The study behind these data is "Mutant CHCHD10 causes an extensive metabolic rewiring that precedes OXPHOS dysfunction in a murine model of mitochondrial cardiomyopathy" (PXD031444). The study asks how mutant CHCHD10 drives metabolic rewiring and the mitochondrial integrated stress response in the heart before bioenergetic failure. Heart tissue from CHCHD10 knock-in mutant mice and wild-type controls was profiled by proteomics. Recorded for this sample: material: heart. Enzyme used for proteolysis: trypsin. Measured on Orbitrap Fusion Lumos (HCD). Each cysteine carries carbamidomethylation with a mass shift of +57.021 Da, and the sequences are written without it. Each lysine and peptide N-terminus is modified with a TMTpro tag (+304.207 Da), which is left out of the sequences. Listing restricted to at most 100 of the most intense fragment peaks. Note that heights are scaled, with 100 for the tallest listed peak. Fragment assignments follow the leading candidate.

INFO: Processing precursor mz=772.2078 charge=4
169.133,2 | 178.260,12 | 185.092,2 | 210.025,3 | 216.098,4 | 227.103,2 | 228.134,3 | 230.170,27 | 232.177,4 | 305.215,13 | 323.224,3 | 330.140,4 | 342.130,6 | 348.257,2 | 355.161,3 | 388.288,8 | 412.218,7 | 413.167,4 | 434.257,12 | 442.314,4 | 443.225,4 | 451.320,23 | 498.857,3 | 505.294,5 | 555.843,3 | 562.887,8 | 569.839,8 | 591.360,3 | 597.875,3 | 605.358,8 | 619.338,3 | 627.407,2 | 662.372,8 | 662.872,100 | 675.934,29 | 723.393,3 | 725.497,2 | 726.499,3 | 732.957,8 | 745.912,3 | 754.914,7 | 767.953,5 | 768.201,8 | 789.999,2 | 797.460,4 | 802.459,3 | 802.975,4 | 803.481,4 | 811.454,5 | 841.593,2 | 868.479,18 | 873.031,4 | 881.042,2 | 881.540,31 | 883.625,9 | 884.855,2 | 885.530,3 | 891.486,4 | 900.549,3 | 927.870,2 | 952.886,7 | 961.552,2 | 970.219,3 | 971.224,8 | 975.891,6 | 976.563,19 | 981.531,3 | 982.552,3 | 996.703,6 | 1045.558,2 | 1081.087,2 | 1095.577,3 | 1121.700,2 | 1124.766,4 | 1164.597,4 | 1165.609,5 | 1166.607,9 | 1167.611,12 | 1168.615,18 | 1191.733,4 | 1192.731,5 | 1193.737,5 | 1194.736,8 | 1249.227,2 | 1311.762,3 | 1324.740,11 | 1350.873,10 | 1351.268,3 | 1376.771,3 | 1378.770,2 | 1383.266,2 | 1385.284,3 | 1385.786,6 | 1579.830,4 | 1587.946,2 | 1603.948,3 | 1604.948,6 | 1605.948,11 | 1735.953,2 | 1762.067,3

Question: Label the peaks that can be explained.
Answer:
185.092,PS internal
227.103,PE internal
228.134,LN internal
305.215,whole tag
355.161,PEQ internal
412.218,PSLN internal
434.257,b_1
442.314,y_2^2+
451.320,y_1
498.857,y_3^2+
505.294,b_2
562.887,y_4^2+
569.839,b_5^2+
605.358,b_6^2+
619.338,b_3
627.407,y_5^2+
662.872,b_7^2+
675.934,y_6^2+
732.957,y_7^2+
745.912,b_9-H2O^2+
754.914,b_9^2+
767.953,prec-NH3^4+
768.201,prec-NH3^4+ M+1
802.459,b_10-H2O^2+
811.454,b_10^2+
868.479,b_11^2+
873.031,y_10-NH3^2+
881.540,y_10^2+
883.625,y_2
884.855,y_16^3+
900.549,PEQLK internal
981.531,b_13^2+
996.703,y_3
1045.558,b_14^2+
1124.766,y_4
1324.740,b_7
1735.953,b_11
1762.067,y_10

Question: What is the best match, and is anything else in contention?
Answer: {"EANSKADPSLNPEQLKK": "99%"}

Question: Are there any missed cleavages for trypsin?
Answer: 2; cleavage was missed after K5 and K16.

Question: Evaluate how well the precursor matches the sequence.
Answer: The theoretical value, m/z 772.2054, yields a relative error of +3.1 ppm.

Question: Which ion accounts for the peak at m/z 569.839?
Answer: The peak at m/z 569.839 is the ion b_5^2+, which here means the first 5 residues (EANSK), charge 2+.

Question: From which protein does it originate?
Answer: Protein kinase C and casein kinase substrate in neurons protein 2 (Pacsin2, Q9WVE8), residues 173 to 189.